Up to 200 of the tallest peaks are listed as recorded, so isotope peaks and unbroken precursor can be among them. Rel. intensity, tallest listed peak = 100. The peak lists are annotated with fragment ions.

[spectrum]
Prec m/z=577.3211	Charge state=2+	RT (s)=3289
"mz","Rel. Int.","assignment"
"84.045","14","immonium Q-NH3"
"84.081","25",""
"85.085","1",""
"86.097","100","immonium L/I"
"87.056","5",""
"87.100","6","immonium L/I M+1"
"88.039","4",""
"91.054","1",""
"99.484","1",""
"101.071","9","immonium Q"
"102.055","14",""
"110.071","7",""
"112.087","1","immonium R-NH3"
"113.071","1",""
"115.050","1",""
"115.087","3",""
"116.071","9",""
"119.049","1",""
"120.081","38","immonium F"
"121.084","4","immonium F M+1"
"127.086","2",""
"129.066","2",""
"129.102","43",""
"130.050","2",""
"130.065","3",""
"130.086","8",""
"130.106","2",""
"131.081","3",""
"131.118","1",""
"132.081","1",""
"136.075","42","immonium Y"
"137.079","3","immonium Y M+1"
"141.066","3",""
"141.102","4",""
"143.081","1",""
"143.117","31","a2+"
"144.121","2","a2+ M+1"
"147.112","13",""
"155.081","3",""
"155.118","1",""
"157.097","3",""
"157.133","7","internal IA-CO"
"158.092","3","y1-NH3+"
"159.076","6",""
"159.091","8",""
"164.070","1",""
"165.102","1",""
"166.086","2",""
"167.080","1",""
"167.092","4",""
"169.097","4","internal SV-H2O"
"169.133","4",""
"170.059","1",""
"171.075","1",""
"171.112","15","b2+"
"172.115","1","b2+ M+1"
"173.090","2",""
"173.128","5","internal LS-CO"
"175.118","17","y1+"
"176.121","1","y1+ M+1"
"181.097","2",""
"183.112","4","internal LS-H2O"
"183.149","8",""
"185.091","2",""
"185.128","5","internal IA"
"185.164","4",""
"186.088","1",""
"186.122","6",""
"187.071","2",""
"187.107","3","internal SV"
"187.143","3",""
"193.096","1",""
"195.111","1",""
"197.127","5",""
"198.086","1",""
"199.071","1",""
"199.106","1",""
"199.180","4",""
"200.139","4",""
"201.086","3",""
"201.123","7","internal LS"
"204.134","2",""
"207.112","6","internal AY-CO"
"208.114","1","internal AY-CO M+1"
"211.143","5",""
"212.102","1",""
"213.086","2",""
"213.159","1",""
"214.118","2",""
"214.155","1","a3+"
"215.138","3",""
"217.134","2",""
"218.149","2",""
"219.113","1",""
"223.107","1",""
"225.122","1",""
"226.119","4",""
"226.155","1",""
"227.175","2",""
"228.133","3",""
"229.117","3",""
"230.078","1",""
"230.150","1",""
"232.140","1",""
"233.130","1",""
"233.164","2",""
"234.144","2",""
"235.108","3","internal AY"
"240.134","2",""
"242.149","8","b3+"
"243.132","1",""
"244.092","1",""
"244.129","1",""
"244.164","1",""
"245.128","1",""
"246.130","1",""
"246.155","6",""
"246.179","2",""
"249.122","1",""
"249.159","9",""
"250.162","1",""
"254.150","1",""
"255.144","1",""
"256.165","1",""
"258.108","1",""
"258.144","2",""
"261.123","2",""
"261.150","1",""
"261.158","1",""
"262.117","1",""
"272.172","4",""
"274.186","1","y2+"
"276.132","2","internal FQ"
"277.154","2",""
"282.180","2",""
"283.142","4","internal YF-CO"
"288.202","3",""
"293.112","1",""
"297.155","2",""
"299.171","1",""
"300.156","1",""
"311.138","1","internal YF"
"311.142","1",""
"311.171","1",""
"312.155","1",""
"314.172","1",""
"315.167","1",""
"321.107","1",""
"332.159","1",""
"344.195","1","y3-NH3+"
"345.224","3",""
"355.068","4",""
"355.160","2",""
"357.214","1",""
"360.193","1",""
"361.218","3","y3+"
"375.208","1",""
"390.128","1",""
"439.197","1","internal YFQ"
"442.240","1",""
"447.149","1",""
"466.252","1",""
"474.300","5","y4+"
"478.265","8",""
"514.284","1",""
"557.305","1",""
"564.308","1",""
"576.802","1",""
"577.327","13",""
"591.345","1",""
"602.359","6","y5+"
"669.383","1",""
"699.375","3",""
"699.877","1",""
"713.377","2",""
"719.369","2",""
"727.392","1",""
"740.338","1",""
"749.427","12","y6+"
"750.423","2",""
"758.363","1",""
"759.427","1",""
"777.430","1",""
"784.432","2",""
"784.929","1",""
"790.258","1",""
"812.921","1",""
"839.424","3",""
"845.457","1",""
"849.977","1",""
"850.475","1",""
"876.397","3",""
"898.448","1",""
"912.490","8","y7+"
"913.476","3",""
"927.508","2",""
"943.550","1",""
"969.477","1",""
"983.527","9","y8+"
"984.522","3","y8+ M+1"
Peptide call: GIAYFQLSVR - 99%
Formula: C54H84N14O14 | Calculated mass: 1152.6291 Da | Bond coverage: 8 of 9 | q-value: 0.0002 | Stretches of unproven order: G1-I2

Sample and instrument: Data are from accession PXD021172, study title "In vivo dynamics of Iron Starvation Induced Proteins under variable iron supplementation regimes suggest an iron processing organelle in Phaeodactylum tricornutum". Organism(s): Phaeodactylum tricornutum. Experimental condition: material: cells. The peptides result from digestion with trypsin. MS instrument: Q Exactive Plus.